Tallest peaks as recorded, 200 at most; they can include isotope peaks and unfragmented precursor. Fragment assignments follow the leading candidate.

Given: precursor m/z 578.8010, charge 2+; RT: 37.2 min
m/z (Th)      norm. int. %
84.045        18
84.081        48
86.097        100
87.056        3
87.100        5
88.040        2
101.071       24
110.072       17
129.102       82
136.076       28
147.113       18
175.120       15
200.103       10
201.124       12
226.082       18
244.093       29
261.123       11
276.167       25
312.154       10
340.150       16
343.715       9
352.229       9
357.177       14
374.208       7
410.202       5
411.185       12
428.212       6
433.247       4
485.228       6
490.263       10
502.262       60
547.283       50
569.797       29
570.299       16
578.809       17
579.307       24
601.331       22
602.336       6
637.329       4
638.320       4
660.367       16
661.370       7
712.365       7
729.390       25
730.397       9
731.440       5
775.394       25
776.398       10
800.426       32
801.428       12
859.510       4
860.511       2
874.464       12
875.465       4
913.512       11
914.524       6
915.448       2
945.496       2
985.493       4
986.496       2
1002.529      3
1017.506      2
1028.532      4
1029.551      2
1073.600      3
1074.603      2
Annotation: L/I immonium = 86.097 | y(4) = 502.262 | y(7) = 800.426 | precursor-18^2 = 569.797 | b(2) = 244.093 | y(6) = 729.390 | y(2) = 276.167 | a(1) = 101.071 | y(5) = 601.331 | E-18 immonium = 84.045 | b(2)-18 = 226.082 | b(3)-17 = 340.150 | precursor-18^2 13C = 570.299 | y(1) = 175.120 | b(3) = 357.177 | b(4)-17 = 411.185 | y(7) 13C = 801.428 | y(8) = 913.512 | internal AQ = 200.103 | y(6) 13C = 730.397 | y(6)-17 = 712.365 | y(5) 13C = 602.336 | b(4) = 428.212 | b(4)-18 = 410.202 | L/I immonium 13C = 87.100 | b(6)-17 = 638.320 | y(9) = 1028.532 | b(6)-18 = 637.329 | D immonium = 88.040
Call: QDIAQVPETR
Posterior probability: 99%
Runners-up: none close
Molecular formula: C48H81N15O18
Calculated mass: 1155.5884 Da
Precursor mass error: -0.8 ppm
Backbone bonds with an ion: 8 of 9
Source protein: Zinc finger protein 655 (Znf655, Q9CZP3)
Protein positions: 113-122
Species: Mus musculus
Residues the ladder does not order: P7-E8
Probably co-isolated: KTKPYIQVDIGGGQTK (3+, m/z 578.32): y(1) = 147.113 | y(5) = 490.263 | y(6) = 547.283 | y(7) = 660.367 | b(6) = 731.440 | y(8) = 775.394 | b(7) = 859.510 | y(9) = 874.464 | b(9) = 1073.600

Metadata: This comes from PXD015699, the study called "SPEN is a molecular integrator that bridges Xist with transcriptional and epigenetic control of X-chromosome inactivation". Source species: Mus musculus. Sample conditions: material: nuclear extract; extract: GFP-trap immunoprecipitate. Enzymatic digestion was performed using trypsin. The measurements used Q Exactive HF-X as the mass spectrometer and HCD for fragmentation.